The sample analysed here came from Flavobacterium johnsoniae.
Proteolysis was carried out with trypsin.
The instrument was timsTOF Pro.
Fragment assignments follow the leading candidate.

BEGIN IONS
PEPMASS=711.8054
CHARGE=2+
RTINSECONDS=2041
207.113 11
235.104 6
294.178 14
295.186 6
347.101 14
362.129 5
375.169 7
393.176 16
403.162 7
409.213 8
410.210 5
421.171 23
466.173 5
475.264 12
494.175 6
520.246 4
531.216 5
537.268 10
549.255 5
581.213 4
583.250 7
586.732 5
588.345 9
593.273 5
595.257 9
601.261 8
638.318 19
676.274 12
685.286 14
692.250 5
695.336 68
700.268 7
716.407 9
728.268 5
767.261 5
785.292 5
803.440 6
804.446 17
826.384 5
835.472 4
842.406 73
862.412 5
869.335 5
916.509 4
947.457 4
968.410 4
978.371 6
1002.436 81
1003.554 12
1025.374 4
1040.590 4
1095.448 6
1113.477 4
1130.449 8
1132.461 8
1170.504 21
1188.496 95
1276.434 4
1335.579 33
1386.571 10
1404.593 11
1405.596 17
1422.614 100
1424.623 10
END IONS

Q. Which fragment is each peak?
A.
294.178,y(2)
409.213,y(3)
537.268,y(4)
638.318,y(5)
695.336,y(6)
842.406,y(7)
1002.436,y(8)
1188.496,y(10)
1335.579,y(11)
235.104,b(2)
421.171,b(4)
581.213,b(5)
728.268,b(6)
785.292,b(7)
520.246,y(4)-NH3
1113.477,y(9)-H2O
1170.504,y(10)-H2O
403.162,b(4)-H2O
207.113,a(2)
393.176,a(4)
347.101,int(GEC(cam))
466.173,int(C(cam)FGT)

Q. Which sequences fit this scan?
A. SFGEC(cam)FGTQDFK
Estimated probability: 99%
Close rivals: none

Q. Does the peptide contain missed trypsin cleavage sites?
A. Zero.

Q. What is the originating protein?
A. Enoyl-CoA hydratase (SAMN05444388_108114, A0A1M5REY5), residues 232 to 243.

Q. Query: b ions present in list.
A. b2, b4, b5, b6 and b7.